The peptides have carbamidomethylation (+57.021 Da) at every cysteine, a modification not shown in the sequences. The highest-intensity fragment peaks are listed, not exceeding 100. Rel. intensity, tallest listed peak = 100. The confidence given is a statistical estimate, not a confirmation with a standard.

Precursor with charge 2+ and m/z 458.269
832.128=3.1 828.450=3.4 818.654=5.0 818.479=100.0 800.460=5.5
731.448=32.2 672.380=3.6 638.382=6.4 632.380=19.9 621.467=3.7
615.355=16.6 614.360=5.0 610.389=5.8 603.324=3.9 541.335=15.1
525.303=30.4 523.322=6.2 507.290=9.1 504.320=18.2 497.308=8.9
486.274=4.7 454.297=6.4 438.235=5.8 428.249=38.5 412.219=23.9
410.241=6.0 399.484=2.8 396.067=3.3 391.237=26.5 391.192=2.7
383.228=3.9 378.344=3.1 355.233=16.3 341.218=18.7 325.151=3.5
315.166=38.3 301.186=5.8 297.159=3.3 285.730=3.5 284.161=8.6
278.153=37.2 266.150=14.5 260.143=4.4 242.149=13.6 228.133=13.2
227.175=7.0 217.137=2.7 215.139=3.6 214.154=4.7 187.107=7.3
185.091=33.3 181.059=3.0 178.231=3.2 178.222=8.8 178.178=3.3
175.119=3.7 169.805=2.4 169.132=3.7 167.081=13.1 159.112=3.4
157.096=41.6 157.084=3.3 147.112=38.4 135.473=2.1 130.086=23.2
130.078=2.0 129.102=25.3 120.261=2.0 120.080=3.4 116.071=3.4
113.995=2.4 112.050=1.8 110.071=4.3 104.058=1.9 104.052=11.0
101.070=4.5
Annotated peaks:
101.070	imm Q
104.052	imm M
129.102	y1-H2O
130.086	y1-NH3
147.112	y1
157.096	a2
159.112	internal SV-CO
167.081	b2-H2O
185.091	b2
187.107	internal SV
214.154	internal QL-CO
227.175	internal LL
228.133	internal VQ
242.149	internal QL
260.143	y2-H2O
266.150	b3-H2O
278.153	y2
284.161	b3
315.166	internal SVQ
341.218	internal VQL
355.233	internal QLL
391.237	y3
412.219	b4
428.249	internal SVQL
486.274	internal QLLM
497.308	a5
504.320	y4
507.290	b5-H2O
525.303	b5
610.389	a6
615.355	y5-NH3
632.380	y5
638.382	b6
731.448	y6
818.479	y7
Sequence: PSVQLLMK, very high
Mods: none | Molecular formula: C41H74N10O11S | Theoretical neutral mass: 914.5259 Da | Explained intensity: 81% | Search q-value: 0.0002 | Protein: Spectrin beta chain, non-erythrocytic 2 (SPTBN2, O15020) | Specificity: one end was not made by the enzyme

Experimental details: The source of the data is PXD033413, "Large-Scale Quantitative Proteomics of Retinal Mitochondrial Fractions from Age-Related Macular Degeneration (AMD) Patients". This sample is of Homo sapiens origin. Sample conditions: material: retinal pigment epithelium, organelle-enriched fraction; clinical group: early AMD (Minnesota Grading System stage 2). The sample was digested using trypsin. Instrument for these spectra: Orbitrap Fusion Lumos.